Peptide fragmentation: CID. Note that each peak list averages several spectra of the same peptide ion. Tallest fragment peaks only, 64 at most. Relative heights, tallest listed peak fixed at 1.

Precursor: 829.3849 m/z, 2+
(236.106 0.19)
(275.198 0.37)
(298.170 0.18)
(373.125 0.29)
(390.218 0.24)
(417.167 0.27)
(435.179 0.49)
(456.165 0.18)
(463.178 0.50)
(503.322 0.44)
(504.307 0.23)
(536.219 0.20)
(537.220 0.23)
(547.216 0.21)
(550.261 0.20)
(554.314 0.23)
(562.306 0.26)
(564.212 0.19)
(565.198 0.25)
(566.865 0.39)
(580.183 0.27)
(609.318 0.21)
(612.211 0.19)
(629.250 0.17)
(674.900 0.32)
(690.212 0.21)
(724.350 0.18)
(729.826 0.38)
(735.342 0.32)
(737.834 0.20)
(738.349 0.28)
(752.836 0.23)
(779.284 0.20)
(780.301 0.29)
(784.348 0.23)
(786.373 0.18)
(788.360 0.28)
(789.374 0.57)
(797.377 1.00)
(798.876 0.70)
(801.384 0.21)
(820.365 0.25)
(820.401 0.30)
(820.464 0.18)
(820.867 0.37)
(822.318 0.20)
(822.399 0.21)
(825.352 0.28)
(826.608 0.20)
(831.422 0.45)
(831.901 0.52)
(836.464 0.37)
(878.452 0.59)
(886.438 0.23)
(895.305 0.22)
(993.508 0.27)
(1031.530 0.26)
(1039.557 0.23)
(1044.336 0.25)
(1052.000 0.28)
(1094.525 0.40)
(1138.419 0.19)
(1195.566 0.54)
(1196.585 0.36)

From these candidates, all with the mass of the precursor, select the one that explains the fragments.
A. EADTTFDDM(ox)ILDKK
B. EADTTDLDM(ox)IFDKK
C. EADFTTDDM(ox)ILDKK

Answer: C
Compare the matched b and y ions: 7 for A, 2 for B and 10 for C.

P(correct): 99%
Assignments: y2 = 275.198 | y3 = 390.218 | a4 = 435.179 | b4 = 463.178 | y4 = 503.322 | b5 = 564.212 | b7 = 780.301 | prec-CH4SO++ = 797.377 | prec-H2O++ = 820.365 | prec-NH3++ = 820.867 | y7 = 878.452 | b8 = 895.305 | y8 = 993.508 | y9 = 1094.525 | y10 = 1195.566 | y10 13C = 1196.585